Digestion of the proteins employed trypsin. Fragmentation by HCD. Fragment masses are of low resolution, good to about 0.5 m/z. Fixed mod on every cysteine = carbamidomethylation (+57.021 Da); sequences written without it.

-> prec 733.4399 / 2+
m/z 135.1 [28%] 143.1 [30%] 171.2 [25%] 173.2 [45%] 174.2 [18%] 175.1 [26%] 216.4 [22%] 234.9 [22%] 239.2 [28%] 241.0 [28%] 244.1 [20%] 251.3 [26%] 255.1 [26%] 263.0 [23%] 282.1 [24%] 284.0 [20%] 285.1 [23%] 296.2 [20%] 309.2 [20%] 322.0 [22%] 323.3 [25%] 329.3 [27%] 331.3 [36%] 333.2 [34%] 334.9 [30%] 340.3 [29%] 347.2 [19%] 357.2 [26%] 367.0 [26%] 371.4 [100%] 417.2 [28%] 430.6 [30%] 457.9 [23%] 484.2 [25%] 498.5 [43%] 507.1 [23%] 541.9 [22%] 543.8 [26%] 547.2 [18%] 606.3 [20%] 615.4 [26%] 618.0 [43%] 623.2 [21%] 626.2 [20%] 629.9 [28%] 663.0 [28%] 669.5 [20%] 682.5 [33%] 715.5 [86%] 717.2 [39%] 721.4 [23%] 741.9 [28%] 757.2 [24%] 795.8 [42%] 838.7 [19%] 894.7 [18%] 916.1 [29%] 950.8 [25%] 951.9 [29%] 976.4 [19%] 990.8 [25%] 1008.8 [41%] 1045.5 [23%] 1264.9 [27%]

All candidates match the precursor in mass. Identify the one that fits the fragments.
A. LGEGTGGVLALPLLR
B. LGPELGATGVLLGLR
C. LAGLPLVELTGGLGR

Which one? A, LGEGTGGVLALPLLR.

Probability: 99%
Assignments:
| m/z | ion |
|---|---|
| 143.1 | a2 |
| 171.2 | b2 |
| 175.1 | y1 |
| 329.3 | a4 |
| 357.2 | b4 |
| 498.5 | y4 |
| 682.5 | y6 |
| 795.8 | y7 |
| 894.7 | y8 |
| 950.8 | b11-H2O |
| 951.9 | y9 |
| 1008.8 | y10 |